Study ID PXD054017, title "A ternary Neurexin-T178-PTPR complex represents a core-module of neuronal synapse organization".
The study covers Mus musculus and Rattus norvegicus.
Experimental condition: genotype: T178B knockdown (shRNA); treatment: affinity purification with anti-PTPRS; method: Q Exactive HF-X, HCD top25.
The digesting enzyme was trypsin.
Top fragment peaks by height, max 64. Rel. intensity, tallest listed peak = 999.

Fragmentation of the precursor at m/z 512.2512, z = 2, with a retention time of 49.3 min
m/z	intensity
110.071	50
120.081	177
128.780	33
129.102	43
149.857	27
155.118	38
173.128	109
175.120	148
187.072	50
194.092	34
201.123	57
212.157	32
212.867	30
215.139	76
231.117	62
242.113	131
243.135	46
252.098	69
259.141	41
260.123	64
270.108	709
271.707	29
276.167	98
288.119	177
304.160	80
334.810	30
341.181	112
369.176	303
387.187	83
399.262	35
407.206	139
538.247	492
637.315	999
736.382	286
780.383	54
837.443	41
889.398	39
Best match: [+27.9949]-SATVVMMTR [highly likely, 85%]
Modified residues: formylation on the N-terminus
Elemental formula: C41H74N12O14S2
Monoisotopic mass: 1022.4889 Da
Precursor error: -1.0 ppm
Explained intensity: 76%
Backbone bonds with an ion: 7 of 8
Order not fixed by the main ion series: S1-A2
Annotated peaks: 637.315 y5, 270.108 b3-H2O, 538.247 y4, 369.176 b4-H2O, 736.382 y6, 288.119 b3, 175.120 y1, 407.206 y3, 173.128 internal TV-CO, 276.167 y2, 387.187 b4, 260.123 a3, 231.117 internal VM, 201.123 internal TV, 187.072 b2, 259.141 y2-NH3